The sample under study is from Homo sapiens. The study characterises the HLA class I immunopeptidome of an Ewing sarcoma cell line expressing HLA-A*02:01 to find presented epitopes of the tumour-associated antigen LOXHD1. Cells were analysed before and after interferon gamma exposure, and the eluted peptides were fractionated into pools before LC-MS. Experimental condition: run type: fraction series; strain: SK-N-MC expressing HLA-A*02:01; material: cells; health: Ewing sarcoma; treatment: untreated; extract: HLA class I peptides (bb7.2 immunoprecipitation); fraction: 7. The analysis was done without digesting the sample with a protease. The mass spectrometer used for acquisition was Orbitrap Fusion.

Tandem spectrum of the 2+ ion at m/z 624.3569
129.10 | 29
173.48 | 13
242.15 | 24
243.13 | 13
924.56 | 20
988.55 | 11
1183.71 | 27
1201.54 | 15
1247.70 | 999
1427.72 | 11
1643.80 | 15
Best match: KM(ox)GDLKSLVQL, tentative
Observed mass: 1246.699 Da
What each peak is: y2-H2O at 242.15, y2-NH3 at 243.13, b9-CH4SO at 924.56, b9 at 988.55, parent at 1247.70